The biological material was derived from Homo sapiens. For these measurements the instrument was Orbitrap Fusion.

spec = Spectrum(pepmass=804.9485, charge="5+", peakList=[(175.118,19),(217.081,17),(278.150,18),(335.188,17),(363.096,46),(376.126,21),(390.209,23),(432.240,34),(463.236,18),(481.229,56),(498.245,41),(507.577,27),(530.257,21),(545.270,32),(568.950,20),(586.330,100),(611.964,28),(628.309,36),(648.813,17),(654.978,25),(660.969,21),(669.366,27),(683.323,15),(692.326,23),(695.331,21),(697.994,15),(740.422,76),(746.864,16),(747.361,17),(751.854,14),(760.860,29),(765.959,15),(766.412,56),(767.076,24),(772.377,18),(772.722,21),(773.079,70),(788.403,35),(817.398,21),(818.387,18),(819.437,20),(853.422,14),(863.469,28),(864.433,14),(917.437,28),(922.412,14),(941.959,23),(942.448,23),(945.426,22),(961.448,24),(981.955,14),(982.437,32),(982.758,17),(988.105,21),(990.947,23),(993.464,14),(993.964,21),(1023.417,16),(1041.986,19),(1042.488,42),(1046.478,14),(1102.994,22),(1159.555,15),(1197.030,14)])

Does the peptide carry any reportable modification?
Yes. Present: phosphorylation on S25 and phosphorylation on T29.

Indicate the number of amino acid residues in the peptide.
It contains 34 residues.

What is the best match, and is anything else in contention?
* NRPGLSYHYAHSHLAEEEGEDKEDS(ph)QPPT(ph)PVSQR (confidence 0.98)

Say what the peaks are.
175.118 y1, 335.188 y6-H3PO4++, 376.126 PPT(ph) internal, 390.209 y3, 432.240 y8-H3PO4++, 463.236 b8++, 481.229 y8++, 507.577 b13+++, 568.950 b15+++, 586.330 y5, 611.964 b16+++, 648.813 b11++, 654.978 b17+++, 669.366 y6-H3PO4, 683.323 b12-H2O++, 692.326 b12++, 697.994 b18+++, 751.854 b13-H2O++, 760.860 b13++, 766.412 y7-H3PO4, 788.403 b7, 817.398 b14++, 863.469 y8-H3PO4, 917.437 b16++, 922.412 b24+++, 961.448 y8, 981.955 b17++, 1046.478 b18++, 1159.555 b10, 1197.030 b21++

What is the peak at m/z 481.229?
m/z 481.229 corresponds to y8++, i.e. the last 8 residues (PPTPVSQR), charge 2+.

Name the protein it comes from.
Zinc finger protein ubi-d4 (DPF2, Q92785), residues 220 to 253.

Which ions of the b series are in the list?
b7, b8, b10, b11, b12, b13, b14, b15, b16, b17, b18, b21 and b24.